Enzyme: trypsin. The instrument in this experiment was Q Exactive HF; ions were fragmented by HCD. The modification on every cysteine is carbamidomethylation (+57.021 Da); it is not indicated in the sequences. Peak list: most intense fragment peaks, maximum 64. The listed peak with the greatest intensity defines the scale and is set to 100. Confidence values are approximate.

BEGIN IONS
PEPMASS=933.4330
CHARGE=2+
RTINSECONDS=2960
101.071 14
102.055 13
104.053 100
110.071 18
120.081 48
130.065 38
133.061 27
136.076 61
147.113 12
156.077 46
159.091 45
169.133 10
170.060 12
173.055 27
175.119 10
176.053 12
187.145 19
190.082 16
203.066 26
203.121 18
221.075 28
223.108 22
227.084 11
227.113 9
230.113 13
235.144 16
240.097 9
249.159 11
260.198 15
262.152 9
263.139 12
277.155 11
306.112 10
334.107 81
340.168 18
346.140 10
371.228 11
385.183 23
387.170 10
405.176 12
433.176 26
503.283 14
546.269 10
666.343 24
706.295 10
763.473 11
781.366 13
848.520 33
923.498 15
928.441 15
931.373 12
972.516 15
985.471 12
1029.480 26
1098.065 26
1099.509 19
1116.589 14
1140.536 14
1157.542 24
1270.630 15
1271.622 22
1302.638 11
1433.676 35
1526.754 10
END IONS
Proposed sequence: SDMVYLQTFDYNELK
Certainty: firm
Modifications: none | Error: -2.1 ppm | Bonds covered: 12 of 14 | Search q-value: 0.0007 | Neutral mass: 1864.851 Da
What each peak is: {"immonium M": 104.053, "b3": 334.107, "immonium Y": 136.076, "immonium F": 120.081, "y11": 1433.676, "y8": 1029.480, "b4": 433.176, "b2": 203.066, "y5": 666.343, "y9": 1157.542, "y10 isotope": 1271.622, "int. VY-CO": 235.144, "y7": 928.441, "y10": 1270.630, "y2": 260.198, "y9-NH3": 1140.536, "immonium Q": 101.071, "y4": 503.283, "int. QT": 230.113, "y6": 781.366, "immonium E": 102.055, "int. VY": 263.139, "y1": 147.113, "y3-H2O": 371.228, "int. YL": 277.155, "int. YL-CO": 249.159, "a3": 306.112, "int. DMV": 346.140}